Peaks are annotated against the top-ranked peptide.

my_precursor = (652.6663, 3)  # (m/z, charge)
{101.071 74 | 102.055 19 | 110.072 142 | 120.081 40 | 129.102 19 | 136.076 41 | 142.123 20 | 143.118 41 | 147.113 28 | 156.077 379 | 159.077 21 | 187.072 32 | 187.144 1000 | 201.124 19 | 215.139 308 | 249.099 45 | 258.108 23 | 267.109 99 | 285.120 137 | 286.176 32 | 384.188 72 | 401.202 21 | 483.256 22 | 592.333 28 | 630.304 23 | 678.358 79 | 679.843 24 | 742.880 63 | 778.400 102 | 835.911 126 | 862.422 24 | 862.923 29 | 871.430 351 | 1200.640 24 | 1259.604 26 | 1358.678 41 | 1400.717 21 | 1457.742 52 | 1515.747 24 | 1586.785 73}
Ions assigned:
mz,ion
156.077,y1
285.120,y2
384.188,y3
483.256,y4
592.333,y10(2+)
678.358,y12(2+)
742.880,y13(2+)
778.400,y14(2+)
835.911,y15(2+)
871.430,y16(2+)
215.139,b2
286.176,b3
401.202,b4
267.109,y2-H2O
862.422,y16-H2O(2+)
862.923,y16-NH3(2+)
187.144,a2
159.077,internal AD-CO
187.072,internal AD
258.108,internal ADA
101.071,Q immonium
102.055,E immonium
110.072,H immonium
120.081,F immonium
ID: TLADAEGDVFRGLQVVEH (confidence 0.99)
Elemental formula: C85H134N24O29; Calculated mass: 1954.9749 Da; Error: +1.1 ppm; Explained intensity: 86%; Cleavages seen: 10 of 17; Protein: Methylmalonate-semialdehyde/malonate-semialdehyde dehydrogenase [acylating], mitochondrial (ALDH6A1, Q02252); Measured neutral mass: 1954.977 Da; Order not shown by the fragments: T1-L2, G7-D8, V9-Q14

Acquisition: The analysed material came from Homo sapiens. Conditions of this sample: method: Q Exactive, LC-MS/MS. Fragmented using HCD.